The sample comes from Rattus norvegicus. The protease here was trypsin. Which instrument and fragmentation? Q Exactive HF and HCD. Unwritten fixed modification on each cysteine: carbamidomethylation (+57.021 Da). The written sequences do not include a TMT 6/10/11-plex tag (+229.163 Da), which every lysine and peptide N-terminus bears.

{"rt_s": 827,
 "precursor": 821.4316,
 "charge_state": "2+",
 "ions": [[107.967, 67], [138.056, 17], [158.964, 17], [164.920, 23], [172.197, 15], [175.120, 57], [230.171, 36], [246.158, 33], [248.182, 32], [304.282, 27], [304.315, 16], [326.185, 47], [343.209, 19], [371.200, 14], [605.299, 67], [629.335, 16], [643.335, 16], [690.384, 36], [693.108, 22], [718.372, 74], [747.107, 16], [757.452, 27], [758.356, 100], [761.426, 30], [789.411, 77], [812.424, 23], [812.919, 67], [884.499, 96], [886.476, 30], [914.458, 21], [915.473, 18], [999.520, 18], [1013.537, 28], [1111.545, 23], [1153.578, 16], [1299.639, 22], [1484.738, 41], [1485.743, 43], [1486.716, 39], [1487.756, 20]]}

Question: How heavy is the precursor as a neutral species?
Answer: M = (m/z − 1.00728) × 2 = 1640.849 Da.

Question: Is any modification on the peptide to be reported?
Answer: No, there is none to report.

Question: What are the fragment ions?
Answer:
y(1): 175.120
tag ion: 230.171
y(2): 246.158
y(3)-NH3: 326.185
y(3): 343.209
y(6): 629.335
b(4): 643.335
b(5): 758.356
precursor-H2O^2: 812.424
precursor-NH3^2: 812.919
y(9): 884.499
b(7): 914.458
y(10): 999.520
b(8): 1013.537
b(10)-H2O: 1153.578
b(11): 1299.639

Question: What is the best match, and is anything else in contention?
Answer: GNNQDGVVASQPAR
Confidence: 0.99

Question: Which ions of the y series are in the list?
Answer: y1, y2, y3, y6, y9 and y10.

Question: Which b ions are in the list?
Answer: b4, b5, b7, b8 and b11.